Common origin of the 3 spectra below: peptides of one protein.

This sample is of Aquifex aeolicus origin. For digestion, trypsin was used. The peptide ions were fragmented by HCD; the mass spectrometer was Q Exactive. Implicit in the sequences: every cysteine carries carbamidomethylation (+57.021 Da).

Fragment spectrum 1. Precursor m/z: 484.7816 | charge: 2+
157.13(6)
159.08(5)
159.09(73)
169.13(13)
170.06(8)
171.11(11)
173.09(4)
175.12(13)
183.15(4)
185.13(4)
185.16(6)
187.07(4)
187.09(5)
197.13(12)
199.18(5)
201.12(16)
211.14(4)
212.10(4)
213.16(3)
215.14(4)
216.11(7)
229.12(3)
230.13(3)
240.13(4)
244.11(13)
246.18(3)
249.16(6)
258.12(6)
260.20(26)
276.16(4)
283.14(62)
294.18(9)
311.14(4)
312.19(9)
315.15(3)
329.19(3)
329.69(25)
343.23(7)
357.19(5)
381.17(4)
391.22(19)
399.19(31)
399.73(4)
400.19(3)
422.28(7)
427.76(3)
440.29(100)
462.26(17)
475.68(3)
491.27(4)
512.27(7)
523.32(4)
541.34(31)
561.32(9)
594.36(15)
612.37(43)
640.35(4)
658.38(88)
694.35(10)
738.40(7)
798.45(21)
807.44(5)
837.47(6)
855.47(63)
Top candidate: IGWATPPVK, probability 0.99
Marked peaks: 246.18 [y2]; 343.23 [y3]; 440.29 [y4]; 541.34 [y5]; 612.37 [y6]; 798.45 [y7]; 399.73 [y7^2]; 855.47 [y8]; 171.11 [b2]; 357.19 [b3]; 422.28 [y4-18]; 523.32 [y5-18]; 594.36 [y6-18]; 391.22 [y7-17^2]; 169.13 [int PV-28]; 173.09 [int AT]; 197.13 [int PV]; 216.11 [int GW-28]; 230.13 [int WA-28]; 244.11 [int GW]; 258.12 [int WA]; 294.18 [int PPV]; 315.15 [int GWA]; 159.09 [imm(W)]

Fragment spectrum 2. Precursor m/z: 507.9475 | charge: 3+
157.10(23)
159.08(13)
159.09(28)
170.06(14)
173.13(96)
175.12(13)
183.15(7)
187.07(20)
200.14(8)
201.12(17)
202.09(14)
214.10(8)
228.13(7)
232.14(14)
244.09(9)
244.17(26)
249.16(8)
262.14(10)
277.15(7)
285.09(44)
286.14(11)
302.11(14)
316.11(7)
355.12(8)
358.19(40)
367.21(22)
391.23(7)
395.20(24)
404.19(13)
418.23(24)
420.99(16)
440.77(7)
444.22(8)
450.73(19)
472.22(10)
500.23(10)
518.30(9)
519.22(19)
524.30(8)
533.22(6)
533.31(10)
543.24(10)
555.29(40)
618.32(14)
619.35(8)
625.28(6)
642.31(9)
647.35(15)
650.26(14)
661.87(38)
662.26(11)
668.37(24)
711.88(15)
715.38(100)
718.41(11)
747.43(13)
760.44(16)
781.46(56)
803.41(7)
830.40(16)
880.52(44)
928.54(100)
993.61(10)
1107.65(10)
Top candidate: VGEENLVLIHGVDK, probability 0.99
Marked peaks: 262.14 [y2]; 418.23 [y4]; 555.29 [y5]; 668.37 [y6]; 781.46 [y7]; 391.23 [y7^2]; 880.52 [y8]; 440.77 [y8^2]; 993.61 [y9]; 1107.65 [y10]; 711.88 [y13^2]; 157.10 [b2]; 286.14 [b3]; 642.31 [b6]; 625.28 [b6-17]; 316.11 [int GEE]

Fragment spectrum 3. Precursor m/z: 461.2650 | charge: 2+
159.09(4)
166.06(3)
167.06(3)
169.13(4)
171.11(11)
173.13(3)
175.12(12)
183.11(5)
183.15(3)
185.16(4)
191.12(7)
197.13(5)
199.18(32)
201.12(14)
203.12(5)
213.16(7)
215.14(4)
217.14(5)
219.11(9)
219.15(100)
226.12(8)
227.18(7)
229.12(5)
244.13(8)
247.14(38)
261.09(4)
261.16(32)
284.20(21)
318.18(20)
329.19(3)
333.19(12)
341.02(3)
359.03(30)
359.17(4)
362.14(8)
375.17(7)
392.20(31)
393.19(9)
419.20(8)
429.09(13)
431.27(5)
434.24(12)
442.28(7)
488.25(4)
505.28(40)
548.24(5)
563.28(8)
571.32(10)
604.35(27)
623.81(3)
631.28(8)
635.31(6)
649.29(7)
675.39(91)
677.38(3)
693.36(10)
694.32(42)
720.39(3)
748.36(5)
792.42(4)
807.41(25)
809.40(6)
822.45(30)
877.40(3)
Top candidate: VFAVLMNK, probability 0.99
Marked peaks: 261.16 [y2]; 392.20 [y3]; 505.28 [y4]; 604.35 [y5]; 675.39 [y6]; 822.45 [y7]; 247.14 [b2]; 318.18 [b3]; 244.13 [y2-17]; 375.17 [y3-17]; 488.25 [y4-17]; 219.15 [a2]; 171.11 [int AV]; 185.16 [int VL-28]; 191.12 [int FA-28]; 213.16 [int VL]; 219.11 [int FA]; 284.20 [int AVL]; 359.17 [int LMN]; 431.27 [int FAVL]
Another precursor seems to contribute: ILMETWK (2+, m/z 460.75): 227.18 [b2]; 333.19 [y2]; 434.24 [y3]; 563.28 [y4]; 694.32 [y5]; 807.41 [y6]

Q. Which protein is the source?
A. Glycosidase (aq_1142, O67215).

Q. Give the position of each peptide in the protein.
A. IGWATPPVK (241-249), VGEENLVLIHGVDK (250-263), VFAVLMNK (270-277).

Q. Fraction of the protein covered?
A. That is 31 of 349 residues, so 9%.